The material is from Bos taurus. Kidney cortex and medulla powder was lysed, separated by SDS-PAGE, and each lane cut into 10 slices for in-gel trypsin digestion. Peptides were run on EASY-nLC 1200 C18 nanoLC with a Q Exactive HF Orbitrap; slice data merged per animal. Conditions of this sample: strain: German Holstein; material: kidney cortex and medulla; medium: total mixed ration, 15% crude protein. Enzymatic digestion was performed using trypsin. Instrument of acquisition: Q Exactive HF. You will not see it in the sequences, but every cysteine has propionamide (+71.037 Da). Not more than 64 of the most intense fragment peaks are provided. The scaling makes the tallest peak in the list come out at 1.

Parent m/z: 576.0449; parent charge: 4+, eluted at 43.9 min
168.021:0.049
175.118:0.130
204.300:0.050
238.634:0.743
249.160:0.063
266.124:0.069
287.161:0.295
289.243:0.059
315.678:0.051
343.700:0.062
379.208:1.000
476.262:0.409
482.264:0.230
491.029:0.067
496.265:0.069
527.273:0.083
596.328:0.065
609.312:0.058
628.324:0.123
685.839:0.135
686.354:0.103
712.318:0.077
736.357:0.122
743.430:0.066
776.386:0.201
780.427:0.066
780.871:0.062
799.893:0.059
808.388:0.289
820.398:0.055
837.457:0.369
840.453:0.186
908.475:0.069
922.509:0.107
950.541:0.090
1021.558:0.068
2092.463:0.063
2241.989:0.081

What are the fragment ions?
{"780.427": "y7", "837.457": "y8 +G", "950.541": "y9 +L", "628.324": "y12(2+) +SM[+15.9949]A", "685.839": "y13(2+) +D", "736.357": "y14(2+) +T", "808.388": "y16(2+) +GS", "609.312": "y18(3+) +PL", "266.124": "b3 +HAG", "379.208": "b4 +L", "476.262": "b5 +P", "238.634": "b5(2+)", "287.161": "b6(2+) +P", "343.700": "b7(2+) +L", "596.328": "y12-64(2+)", "776.386": "y16-64(2+)"}

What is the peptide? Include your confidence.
{"HAGLPPLGSTDSM[+15.9949]ALGPRPGPEK": "99%"}

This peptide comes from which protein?
Multidrug and toxin extrusion protein (SLC47A2, A0A3Q1MWZ9), residues 468 to 490.

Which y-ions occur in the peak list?
y7, y8, y9, y12, y13, y14, y16 and y18.